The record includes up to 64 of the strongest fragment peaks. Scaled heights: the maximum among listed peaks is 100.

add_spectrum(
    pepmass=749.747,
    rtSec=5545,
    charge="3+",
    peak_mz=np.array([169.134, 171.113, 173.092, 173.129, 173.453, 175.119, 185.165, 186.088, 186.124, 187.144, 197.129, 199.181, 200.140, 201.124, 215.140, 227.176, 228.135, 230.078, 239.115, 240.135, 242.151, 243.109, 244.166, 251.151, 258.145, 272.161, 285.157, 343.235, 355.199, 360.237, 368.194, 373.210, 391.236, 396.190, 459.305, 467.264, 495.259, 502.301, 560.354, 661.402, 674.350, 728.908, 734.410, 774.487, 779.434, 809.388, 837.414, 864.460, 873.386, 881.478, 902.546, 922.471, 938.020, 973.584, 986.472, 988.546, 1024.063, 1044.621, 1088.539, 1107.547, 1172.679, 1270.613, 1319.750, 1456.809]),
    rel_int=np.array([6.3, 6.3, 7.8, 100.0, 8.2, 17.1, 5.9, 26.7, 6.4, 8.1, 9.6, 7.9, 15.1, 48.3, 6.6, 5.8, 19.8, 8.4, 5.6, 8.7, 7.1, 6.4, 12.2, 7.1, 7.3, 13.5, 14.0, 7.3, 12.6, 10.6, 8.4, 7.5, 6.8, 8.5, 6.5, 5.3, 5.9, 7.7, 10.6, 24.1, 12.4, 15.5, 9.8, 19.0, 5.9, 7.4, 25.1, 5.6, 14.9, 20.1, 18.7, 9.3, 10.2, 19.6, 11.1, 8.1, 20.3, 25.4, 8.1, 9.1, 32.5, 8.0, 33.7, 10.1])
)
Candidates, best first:
1. SIATLGFTHFQAAQLTTVGKR (high, 99%)
PTMs: none
Chemical formula: C101H163N29O29
Intensity explained: 66%
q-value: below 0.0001
From protein: Adenylosuccinate lyase (purB, D5RBX9)
Protein's organism: Fusobacterium nucleatum
Precursor neutral mass: 2246.219 Da
Annotated peaks: internal LG (171.11), internal AT (173.09), a2 (173.13), y1 (175.12), internal GK (186.12), internal TL-CO (187.14), internal TL-H2O (197.13), b2 (201.12), internal TL (215.14), internal TH (239.12), internal TVG-H2O (240.14), internal QL (242.15), a3 (244.17), internal TVG (258.15), b3 (272.16), b4-H2O (355.20), y3 (360.24), b4 (373.21), y4 (459.31), y5 (560.35), y6 (661.40), y13++ (728.91), y7 (774.49), y14++ (779.43), y16++ (881.48), y8 (902.55), y17++ (938.02), y9 (973.58), y18++ (988.55), y19++ (1024.06), y10 (1044.62), y11 (1172.68), y12 (1319.75), y13 (1456.81)

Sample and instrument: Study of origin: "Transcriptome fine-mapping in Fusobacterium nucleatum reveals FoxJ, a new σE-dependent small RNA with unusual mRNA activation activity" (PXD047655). The sample was sourced from Fusobacterium nucleatum subsp. nucleatum ATCC 23726. Conditions of this sample: strain: ATCC 23726; material: cells; genome: NZ_CP028109.1. The protease used was trypsin. Tandem mass spectra were obtained on Orbitrap Fusion by means of HCD fragmentation.